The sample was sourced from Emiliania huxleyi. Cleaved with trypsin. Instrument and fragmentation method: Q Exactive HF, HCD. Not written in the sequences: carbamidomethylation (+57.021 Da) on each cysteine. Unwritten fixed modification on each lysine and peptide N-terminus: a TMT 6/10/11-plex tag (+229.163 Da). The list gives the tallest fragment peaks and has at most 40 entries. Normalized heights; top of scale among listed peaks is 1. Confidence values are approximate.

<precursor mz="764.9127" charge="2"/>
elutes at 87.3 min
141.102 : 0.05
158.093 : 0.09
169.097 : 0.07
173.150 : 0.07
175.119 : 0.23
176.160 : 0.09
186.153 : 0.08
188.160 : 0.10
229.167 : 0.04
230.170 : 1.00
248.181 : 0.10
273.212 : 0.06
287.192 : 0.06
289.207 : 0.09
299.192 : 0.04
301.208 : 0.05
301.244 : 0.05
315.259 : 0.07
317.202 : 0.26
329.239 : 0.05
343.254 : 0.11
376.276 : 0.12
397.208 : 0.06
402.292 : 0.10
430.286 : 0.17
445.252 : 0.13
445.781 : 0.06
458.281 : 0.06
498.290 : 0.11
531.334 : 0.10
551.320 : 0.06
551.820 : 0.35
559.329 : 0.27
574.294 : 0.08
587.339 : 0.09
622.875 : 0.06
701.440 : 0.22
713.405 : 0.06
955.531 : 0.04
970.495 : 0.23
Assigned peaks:
y1-17	158.093
y1	175.119
intact tag	230.170
a1	289.207
b1	317.202
internal-LEPG	397.208
a2	402.292
b2	430.286
y4	445.252
a3	531.334
b3	559.329
y5	574.294
b5	713.405
b7	955.531
y9	970.495
Best candidate: SLEPGLEEAAQR (99%)
PTMs: only the fixed ones
Theoretical neutral mass: 1527.8096 Da
Error: +0.8 ppm
Intensity explained: 56%
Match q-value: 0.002
Protein match: Uncharacterized protein (EHUX00137_LOCUS42505, A0A7S3TQP4)
Residues: 508-519
Cleavage: one end was not made by the enzyme